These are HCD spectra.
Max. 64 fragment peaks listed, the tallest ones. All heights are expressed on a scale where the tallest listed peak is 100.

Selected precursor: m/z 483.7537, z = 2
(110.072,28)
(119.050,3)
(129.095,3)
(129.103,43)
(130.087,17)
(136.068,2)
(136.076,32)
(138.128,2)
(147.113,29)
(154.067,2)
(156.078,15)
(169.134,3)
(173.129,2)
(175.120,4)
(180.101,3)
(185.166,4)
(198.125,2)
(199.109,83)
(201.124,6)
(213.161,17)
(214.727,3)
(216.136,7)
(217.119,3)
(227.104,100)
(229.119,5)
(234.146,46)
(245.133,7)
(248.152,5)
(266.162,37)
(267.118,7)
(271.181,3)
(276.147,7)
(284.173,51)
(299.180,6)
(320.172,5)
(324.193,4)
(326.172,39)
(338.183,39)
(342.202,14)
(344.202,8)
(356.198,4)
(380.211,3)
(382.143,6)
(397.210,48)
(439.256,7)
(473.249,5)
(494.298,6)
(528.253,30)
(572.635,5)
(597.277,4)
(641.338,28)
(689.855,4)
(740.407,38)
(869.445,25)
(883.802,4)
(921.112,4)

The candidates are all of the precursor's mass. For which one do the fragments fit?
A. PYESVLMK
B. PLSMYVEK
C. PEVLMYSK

Option: C; peptide: PEVLMYSK. Matches among the b and y ions: 2 for A, 2 for B and 10 for C.

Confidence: 99%
Interpreted peaks: 147.113 = y1, 234.146 = y2, 397.210 = y3, 528.253 = y4, 641.338 = y5, 740.407 = y6, 869.445 = y7, 227.104 = b2, 326.172 = b3, 439.256 = b4, 129.103 = y1-18, 130.087 = y1-17, 216.136 = y2-18, 217.119 = y2-17, 199.109 = a2, 185.166 = internal-VL-28, 201.124 = internal-EV-28, 213.161 = internal-VL, 229.119 = internal-EV, 245.133 = internal-LM, 324.193 = internal-EVL-18, 342.202 = internal-EVL, 344.202 = internal-VLM, 382.143 = internal-MYS, 136.076 = imm(Y)